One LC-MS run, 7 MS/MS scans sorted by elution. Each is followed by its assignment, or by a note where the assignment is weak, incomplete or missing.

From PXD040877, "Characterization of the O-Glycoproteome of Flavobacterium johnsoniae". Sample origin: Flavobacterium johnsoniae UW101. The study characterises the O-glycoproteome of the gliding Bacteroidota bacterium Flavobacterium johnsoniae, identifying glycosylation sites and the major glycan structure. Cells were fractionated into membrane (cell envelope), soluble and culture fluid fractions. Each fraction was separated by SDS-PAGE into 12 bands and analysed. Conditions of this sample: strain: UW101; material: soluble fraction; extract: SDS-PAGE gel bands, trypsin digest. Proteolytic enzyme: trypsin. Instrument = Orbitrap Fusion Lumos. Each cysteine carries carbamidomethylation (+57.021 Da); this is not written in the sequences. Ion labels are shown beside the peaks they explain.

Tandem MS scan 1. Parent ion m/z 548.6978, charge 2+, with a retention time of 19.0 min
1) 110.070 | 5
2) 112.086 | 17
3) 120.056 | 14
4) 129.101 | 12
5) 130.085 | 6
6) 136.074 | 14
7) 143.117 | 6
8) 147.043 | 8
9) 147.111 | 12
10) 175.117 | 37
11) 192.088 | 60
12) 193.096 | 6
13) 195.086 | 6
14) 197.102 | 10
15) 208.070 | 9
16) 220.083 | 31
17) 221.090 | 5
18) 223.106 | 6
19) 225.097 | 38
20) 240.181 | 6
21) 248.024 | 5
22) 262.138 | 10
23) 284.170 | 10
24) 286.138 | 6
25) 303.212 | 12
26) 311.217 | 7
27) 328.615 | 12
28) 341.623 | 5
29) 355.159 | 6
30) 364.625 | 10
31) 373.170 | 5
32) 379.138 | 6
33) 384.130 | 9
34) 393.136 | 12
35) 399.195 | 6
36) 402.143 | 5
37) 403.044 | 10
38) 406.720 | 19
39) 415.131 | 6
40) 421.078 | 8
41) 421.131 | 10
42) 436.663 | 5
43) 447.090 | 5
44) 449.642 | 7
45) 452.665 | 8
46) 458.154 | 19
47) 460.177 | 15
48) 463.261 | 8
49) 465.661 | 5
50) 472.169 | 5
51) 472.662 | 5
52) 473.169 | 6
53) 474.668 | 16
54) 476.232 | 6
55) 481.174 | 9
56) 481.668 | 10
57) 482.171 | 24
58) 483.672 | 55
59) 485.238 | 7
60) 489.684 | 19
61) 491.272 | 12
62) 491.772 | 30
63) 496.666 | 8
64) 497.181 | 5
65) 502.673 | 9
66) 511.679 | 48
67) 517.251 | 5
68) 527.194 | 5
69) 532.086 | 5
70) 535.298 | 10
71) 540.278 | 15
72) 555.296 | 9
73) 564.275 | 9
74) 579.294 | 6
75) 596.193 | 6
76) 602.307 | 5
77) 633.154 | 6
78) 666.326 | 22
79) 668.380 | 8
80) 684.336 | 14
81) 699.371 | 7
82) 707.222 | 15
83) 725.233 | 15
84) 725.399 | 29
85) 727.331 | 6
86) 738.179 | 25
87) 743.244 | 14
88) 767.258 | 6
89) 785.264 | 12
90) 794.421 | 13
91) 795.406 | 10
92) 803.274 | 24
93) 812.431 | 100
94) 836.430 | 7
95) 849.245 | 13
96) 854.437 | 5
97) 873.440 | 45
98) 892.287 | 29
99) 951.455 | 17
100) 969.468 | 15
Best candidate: no confident match

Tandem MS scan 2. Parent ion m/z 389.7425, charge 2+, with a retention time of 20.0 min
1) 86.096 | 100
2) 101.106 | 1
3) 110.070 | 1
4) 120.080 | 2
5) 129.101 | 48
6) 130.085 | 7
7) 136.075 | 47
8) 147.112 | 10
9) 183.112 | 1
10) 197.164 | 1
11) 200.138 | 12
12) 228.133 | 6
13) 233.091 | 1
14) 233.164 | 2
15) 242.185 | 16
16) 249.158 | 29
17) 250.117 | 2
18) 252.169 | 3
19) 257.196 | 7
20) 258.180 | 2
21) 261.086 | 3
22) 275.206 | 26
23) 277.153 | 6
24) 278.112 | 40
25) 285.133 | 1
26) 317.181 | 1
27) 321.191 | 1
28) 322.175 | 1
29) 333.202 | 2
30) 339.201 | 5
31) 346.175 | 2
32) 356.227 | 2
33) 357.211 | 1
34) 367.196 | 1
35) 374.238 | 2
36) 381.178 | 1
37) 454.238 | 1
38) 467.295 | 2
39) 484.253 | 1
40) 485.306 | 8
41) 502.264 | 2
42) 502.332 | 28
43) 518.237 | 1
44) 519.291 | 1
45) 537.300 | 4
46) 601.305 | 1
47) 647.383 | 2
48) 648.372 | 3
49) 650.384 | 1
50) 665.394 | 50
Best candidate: unknown

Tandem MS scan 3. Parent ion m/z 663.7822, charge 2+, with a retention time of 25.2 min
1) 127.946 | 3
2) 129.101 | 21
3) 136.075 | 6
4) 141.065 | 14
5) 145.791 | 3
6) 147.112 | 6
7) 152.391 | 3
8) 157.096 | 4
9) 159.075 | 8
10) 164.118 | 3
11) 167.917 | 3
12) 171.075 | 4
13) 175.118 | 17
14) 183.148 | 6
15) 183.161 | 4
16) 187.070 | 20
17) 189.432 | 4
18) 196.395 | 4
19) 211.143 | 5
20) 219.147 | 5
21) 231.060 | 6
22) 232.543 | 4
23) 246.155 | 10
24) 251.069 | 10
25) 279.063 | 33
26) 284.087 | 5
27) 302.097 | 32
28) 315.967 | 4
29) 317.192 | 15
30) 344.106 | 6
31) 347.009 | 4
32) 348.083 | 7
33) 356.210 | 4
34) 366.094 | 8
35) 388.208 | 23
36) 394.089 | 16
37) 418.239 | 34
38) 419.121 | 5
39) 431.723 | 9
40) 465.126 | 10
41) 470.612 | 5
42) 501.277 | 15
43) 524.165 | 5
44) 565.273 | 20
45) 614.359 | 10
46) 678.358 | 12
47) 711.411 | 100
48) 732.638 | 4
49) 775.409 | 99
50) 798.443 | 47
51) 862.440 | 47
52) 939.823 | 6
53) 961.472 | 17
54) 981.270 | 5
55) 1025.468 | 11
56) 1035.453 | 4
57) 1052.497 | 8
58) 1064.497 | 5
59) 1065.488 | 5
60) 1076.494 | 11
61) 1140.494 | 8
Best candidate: no reliable match

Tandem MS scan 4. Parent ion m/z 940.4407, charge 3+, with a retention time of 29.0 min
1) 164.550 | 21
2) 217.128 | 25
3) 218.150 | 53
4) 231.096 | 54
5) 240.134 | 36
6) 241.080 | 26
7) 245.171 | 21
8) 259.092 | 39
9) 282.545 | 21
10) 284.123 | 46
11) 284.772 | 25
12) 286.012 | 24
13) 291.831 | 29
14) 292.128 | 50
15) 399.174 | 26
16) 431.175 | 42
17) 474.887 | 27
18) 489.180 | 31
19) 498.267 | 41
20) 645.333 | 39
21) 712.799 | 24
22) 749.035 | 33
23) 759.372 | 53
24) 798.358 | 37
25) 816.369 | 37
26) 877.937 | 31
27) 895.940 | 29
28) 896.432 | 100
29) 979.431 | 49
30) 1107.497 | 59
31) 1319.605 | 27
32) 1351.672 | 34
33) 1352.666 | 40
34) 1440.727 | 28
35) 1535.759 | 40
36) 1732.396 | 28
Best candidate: none found

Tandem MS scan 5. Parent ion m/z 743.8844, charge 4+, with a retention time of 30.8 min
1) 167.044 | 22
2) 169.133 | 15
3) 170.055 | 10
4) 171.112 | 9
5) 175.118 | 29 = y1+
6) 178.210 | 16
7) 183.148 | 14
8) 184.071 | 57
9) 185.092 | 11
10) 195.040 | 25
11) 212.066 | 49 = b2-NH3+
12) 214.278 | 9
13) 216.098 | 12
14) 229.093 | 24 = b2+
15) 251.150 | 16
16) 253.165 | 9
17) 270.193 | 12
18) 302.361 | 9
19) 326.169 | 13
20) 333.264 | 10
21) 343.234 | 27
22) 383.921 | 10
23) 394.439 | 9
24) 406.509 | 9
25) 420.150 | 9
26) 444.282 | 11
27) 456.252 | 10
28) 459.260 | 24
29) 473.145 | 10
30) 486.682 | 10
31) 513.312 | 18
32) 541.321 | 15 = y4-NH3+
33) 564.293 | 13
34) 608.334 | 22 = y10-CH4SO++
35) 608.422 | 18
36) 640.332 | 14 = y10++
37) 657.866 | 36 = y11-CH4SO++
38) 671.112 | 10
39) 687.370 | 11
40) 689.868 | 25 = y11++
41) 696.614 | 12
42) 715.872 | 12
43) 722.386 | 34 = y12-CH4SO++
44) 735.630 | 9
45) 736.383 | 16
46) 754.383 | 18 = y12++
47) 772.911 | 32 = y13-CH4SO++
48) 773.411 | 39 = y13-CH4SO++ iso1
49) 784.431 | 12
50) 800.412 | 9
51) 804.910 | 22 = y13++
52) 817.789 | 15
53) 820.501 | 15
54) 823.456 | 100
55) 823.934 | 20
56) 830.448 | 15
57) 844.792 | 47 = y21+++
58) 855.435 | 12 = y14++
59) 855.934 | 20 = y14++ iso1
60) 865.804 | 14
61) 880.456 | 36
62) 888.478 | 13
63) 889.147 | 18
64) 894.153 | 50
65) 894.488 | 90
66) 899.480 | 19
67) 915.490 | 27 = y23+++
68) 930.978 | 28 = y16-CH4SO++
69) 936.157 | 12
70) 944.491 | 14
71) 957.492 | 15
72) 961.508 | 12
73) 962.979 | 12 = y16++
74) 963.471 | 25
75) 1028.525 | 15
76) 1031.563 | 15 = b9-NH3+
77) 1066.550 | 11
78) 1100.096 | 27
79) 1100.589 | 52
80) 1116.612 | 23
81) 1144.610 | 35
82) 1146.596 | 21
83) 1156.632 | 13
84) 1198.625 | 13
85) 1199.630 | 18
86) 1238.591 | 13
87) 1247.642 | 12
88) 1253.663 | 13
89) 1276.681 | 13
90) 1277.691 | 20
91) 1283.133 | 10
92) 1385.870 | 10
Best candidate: NNPDLRPIKTNTTEVGLEM(ox)QFLNRR
Confidence: high, 90%
Close rivals: none
Chemical formula: C126H210N40O41S; Protein match: SusC-like TonB-dependent receptor (Fjoh_0403, A5FMY7); Position in protein: 733-757

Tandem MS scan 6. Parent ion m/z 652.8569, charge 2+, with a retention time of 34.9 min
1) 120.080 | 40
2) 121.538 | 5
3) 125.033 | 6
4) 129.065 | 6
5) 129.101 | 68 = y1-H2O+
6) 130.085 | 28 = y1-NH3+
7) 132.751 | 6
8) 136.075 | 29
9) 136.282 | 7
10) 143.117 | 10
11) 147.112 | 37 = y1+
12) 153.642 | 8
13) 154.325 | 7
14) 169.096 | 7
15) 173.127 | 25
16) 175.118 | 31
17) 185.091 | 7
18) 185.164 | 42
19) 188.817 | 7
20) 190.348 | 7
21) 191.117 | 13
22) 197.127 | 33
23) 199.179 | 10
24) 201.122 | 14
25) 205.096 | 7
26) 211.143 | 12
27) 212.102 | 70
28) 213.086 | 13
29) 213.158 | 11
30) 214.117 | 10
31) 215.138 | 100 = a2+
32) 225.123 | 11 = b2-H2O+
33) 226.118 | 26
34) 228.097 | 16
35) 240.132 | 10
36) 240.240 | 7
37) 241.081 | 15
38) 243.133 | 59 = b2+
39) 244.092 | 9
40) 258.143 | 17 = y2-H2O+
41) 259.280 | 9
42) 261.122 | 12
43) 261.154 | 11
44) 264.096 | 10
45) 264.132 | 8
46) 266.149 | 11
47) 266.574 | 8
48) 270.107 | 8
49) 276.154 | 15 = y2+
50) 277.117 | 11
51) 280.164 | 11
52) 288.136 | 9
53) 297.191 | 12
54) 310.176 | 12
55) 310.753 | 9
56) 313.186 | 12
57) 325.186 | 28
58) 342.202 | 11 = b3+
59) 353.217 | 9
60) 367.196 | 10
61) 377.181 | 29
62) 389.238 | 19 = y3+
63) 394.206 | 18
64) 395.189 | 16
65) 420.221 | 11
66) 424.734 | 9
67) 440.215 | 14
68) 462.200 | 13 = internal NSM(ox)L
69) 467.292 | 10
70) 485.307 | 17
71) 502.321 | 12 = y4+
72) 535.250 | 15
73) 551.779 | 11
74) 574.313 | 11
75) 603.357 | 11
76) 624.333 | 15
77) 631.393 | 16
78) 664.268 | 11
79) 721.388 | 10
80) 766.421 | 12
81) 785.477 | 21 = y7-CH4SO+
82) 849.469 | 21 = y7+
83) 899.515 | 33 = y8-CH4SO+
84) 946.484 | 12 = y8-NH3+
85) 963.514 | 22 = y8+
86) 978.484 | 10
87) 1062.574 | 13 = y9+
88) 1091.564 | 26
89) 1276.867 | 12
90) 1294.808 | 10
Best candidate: ELVNSM(ox)LLLEK
Confidence: very high, 98%
Close rivals: none
Chemical formula: C57H101N13O19S; Protein match: DNA 3'-5' helicase (Fjoh_3773, A5FDD0); Position in protein: 508-518

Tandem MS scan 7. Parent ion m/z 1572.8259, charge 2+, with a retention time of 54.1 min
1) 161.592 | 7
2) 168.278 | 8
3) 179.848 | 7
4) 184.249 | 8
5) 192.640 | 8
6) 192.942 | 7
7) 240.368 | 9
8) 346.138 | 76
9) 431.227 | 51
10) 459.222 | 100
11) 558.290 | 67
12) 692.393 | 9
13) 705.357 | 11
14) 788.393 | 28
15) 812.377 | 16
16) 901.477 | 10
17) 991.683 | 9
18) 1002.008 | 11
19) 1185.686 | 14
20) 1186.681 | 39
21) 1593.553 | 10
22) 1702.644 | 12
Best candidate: not identified